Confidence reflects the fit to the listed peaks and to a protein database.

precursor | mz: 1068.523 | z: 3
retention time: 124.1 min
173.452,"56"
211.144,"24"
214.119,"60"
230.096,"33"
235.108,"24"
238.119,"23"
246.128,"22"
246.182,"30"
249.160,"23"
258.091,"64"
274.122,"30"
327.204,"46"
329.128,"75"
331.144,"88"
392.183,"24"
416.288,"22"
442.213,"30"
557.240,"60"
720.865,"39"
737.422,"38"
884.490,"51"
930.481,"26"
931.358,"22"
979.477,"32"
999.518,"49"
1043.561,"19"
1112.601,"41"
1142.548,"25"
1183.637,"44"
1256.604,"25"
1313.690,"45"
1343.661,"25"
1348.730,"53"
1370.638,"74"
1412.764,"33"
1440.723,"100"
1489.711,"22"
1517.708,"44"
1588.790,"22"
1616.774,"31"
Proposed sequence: VNLIGEHTDYNGGFVFPC[+57.0215]ALDFGTYAVVK [almost certain, 99%]
Modified residues: carbamidomethylation on C18
Molecular formula: C148H215N35O43S
Monoisotopic mass: 3202.5434 Da
Matched intensity: 67%
Cleavages seen: 16 of 28
Protein: Galactokinase (galK, Q8RHD0)
Protein positions: 28-56
Precursor neutral mass: 3202.547 Da
Order not fixed by the main ion series: V1-N2, I4-Y10, G23-Y25, A26-V27, V28-K29
Ion assignments: b_2 = 214.119; int(PC[+57.0215]-CO) = 230.096; int(YA) = 235.108; y_2 = 246.182; int(PC[+57.0215]) = 258.091; b_3 = 327.204; int(PC[+57.0215]A) = 329.128; y_4 = 416.288; int(PC[+57.0215]AL) = 442.213; int(PC[+57.0215]ALD) = 557.240; y_13^2 = 720.865; y_7 = 737.422; y_8 = 884.490; y_9 = 999.518; y_10 = 1112.601; b_10 = 1142.548; y_11 = 1183.637; b_11 = 1256.604; y_12 = 1343.661; b_13 = 1370.638; y_13 = 1440.723; a_14 = 1489.711; b_14 = 1517.708; a_15 = 1588.790; b_15 = 1616.774

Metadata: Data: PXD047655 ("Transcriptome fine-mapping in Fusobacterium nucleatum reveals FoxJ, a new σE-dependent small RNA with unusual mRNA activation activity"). The analysed material came from Fusobacterium nucleatum subsp. nucleatum ATCC 23726. Recorded for this sample: strain: ATCC 23726; material: cells; genome: NZ_CP028109.1. Proteolysis was carried out with trypsin. The instrument was Orbitrap Fusion, and the fragmentation method was HCD.